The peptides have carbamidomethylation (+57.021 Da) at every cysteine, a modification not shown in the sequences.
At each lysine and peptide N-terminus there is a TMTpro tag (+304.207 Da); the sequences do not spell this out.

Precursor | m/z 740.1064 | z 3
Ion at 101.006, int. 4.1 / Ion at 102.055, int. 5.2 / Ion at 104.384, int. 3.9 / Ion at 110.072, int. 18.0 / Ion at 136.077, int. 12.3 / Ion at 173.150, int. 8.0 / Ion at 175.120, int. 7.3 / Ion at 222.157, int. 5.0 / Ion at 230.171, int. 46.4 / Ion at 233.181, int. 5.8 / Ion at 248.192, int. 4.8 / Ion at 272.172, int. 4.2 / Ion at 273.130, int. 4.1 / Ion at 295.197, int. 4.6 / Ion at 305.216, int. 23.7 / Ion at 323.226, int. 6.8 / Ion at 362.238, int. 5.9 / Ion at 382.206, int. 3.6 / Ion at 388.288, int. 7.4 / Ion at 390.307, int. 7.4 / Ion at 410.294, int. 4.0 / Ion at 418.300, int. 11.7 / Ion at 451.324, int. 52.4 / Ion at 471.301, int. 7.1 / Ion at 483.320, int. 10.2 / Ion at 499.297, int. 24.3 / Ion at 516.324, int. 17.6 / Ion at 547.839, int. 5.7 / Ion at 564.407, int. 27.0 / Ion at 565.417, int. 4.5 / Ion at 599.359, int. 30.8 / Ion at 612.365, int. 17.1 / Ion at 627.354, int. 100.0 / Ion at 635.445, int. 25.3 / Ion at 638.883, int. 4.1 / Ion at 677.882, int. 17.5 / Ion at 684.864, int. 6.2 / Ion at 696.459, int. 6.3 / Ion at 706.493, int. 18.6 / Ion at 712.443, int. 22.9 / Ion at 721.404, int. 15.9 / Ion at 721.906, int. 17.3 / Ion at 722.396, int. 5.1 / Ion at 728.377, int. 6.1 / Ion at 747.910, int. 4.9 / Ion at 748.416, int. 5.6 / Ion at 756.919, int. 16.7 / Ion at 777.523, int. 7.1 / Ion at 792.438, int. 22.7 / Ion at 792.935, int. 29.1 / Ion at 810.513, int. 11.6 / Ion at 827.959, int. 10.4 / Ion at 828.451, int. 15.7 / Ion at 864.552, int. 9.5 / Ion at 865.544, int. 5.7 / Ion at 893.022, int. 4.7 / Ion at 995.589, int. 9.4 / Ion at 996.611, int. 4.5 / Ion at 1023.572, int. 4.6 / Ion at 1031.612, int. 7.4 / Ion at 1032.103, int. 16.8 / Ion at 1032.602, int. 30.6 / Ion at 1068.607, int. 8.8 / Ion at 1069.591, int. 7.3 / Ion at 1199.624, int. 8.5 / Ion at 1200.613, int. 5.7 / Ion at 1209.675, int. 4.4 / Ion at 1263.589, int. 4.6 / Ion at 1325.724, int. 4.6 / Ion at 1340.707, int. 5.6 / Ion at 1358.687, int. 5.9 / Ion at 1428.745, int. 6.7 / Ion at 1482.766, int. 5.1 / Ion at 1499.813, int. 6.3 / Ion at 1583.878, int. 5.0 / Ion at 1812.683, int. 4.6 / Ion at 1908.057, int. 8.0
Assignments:
y1+ +K	451.32
y2+ +I	564.41
y3+ +A	635.45
y4+ +A	706.49
y5+ +A	777.52
y6+ +S	864.55
y7+ +M	995.59
y9++ +EE	627.35
y10++ +D	684.86
b1+ +L	418.30
b3++ +KD	483.32
b4++ +E	547.84
b5++ +E	612.37
b6++ +M	677.88
b7++ +S	721.40
b8++ +A	756.92
b9+ +A	1583.88
b9++	792.44
b10++ +A	827.96
b8-H2O++	747.91
b8-NH3++	748.42
a1+	390.31
imm(E)	102.06
tag ion	305.22
b7++ iso1	721.91
b9++ iso1	792.94
Sequence: LKDEEMSAAAIK
Certainty: very strong, 99%
Molecular formula: C79[13C]21H171N17[15N]6O29S; Monoisotopic mass: 2217.2860 Da; Precursor mass error: +5.1 ppm; Cleavages seen: 11 of 11; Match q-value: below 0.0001; From protein: Rho-associated protein kinase 2 (Rock2, P70336); Stretches of unproven order: none

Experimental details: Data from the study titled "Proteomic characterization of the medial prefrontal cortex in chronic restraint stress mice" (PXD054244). The origin of the sample is Mus musculus. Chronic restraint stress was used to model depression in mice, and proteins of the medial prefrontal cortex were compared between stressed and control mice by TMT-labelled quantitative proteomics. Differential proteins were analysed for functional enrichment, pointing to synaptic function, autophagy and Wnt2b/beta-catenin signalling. Experimental condition: material: medial prefrontal cortex. Proteins were proteolysed with trypsin. These spectra were measured on Orbitrap Fusion Lumos.